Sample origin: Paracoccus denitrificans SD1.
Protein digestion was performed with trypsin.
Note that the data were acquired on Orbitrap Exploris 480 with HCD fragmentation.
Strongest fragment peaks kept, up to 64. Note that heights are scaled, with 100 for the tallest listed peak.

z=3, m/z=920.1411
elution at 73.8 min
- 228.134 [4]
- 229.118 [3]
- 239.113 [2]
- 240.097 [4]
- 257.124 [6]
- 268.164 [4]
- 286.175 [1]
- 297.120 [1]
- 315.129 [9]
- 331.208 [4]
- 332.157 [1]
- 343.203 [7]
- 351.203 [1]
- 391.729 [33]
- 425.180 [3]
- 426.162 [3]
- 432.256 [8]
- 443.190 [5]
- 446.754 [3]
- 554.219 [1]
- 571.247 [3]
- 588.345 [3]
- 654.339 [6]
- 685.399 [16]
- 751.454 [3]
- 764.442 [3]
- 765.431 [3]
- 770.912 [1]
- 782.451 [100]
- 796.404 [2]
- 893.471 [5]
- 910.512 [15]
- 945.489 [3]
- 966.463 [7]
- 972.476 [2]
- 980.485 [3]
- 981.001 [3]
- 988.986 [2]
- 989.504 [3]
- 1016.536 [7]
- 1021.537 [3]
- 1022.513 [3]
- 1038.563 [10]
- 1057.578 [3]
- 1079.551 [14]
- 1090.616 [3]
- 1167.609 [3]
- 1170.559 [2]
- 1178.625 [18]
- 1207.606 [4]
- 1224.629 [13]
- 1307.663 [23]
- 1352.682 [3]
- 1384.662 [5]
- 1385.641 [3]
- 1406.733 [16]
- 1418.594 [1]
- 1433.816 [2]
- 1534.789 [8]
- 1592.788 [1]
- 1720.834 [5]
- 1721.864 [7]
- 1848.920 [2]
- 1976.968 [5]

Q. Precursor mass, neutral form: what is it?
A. First m/z − 1.00728, then × 3: 2757.401 Da.

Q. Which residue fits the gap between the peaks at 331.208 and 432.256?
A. The spacing comes out at 101.048. That corresponds to threonine (T), residue mass 101.048.

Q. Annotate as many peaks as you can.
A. 331.208 is y3, 432.256 is y4, 588.345 is y6, 685.399 is y7, 343.203 is y7²⁺, 782.451 is y8, 391.729 is y8²⁺, 910.512 is y9, 1038.563 is y10, 1167.609 is y11, 1224.629 is y12, 1352.682 is y13, 286.175 is b3, 966.463 is b8, 1079.551 is b9, 1178.625 is b10, 1307.663 is b11, 654.339 is b11²⁺, 1406.733 is b12, 1534.789 is b13, 796.404 is b14²⁺, 1720.834 is b15, 1848.920 is b16, 1976.968 is b17, 988.986 is b17²⁺, 764.442 is y8-H2O, 765.431 is y8-NH3, 446.754 is y9-H2O²⁺, 1021.537 is y10-NH3, 1207.606 is y12-NH3, 268.164 is b3-H2O, 980.485 is b17-NH3²⁺, 228.134 is VQ internal, 229.118 is VE internal, 257.124 is QQ internal, 297.120 is QGE-H2O internal, 315.129 is QGE internal, 351.203 is PPGV internal, 443.190 is QGEQ internal

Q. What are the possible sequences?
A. VSVLWDHELVEVQGEQQPPGVTGVR
Est. probability: 99%

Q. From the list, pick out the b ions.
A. b3, b8, b9, b10, b11, b12, b13, b14, b15, b16 and b17.

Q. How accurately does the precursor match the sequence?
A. m/z calculated: 920.1435. Resulting error: -2.6 ppm.